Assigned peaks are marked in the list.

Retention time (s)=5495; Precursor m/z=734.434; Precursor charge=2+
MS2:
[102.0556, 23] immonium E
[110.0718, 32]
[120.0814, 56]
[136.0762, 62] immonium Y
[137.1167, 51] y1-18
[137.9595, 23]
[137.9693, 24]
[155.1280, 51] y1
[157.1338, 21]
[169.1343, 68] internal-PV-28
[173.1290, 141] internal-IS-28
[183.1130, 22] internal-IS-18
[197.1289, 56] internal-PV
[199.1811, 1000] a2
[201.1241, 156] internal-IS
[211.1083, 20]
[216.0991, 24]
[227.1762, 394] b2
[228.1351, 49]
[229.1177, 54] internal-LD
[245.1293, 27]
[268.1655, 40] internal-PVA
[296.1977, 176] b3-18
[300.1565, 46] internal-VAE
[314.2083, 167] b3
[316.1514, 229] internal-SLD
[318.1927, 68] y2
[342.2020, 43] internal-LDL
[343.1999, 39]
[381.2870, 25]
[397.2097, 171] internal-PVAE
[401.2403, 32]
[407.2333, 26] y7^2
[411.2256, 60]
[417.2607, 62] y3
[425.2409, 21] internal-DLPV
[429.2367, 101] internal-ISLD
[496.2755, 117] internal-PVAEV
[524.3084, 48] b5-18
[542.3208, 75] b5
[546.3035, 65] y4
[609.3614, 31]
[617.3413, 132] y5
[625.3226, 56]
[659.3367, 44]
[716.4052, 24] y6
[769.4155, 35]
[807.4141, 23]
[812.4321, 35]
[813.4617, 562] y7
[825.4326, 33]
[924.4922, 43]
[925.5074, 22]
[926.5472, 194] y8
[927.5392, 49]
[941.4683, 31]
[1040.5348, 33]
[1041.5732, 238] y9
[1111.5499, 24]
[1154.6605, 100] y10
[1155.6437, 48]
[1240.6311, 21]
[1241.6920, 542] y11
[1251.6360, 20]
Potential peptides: {"IISLDLPVAEVYK[Label:13C(6)15N(2)]": "99%"}
Modifications: a heavy SILAC label on K13 | Elemental formula: C63[13C]6H114N12[15N]2O20 | Calculated monoisotopic mass: 1466.8476 Da | Cleavages seen: 11 of 12 | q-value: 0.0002 | From protein: E3 ubiquitin-protein ligase UBR4 (UBR4, Q5T4S7) | Protein's organism: Homo sapiens | Neutral mass: 1466.853 Da | Stretches of unproven order: none

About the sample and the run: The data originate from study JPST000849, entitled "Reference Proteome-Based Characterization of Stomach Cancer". The sample originates from Homo sapiens. Sample details: strain: SNU-16; material: cells; health: stomach cancer; fraction: fraction 6. enzyme=trypsin. Acquired on Q Exactive with HCD.